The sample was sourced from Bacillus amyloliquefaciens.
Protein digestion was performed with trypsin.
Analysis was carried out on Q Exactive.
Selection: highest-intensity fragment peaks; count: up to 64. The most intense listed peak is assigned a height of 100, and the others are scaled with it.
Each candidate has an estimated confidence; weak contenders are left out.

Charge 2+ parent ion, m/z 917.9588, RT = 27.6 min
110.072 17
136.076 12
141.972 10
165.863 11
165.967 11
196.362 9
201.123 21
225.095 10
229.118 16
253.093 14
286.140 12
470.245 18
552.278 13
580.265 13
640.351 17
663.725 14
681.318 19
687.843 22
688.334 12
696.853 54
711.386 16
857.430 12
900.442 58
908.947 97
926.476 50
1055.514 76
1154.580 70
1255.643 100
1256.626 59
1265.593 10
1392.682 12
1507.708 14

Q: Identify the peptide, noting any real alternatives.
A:
1. EVVDHTVESQAGIGHTR: 99%

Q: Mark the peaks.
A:
110.07  imm H
201.12  a2
225.10  DH-28 internal
229.12  b2
253.09  DH internal
470.25  y4
552.28  a5
580.27  b5
640.35  y6
681.32  b6
687.84  y13-18(2+)
688.33  y13-17(2+)
696.85  y13(2+)
711.39  y7
908.95  p-18(2+)
926.48  y9
1055.51  y10
1154.58  y11
1255.64  y12
1392.68  y13
1507.71  y14

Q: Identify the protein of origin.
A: Glutamine--fructose-6-phosphate aminotransferase [isomerizing] (glmS, A0AAP4DJH1), residues 56 to 72.

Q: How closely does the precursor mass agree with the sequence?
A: Calc. m/z 917.9557, error +3.3 ppm.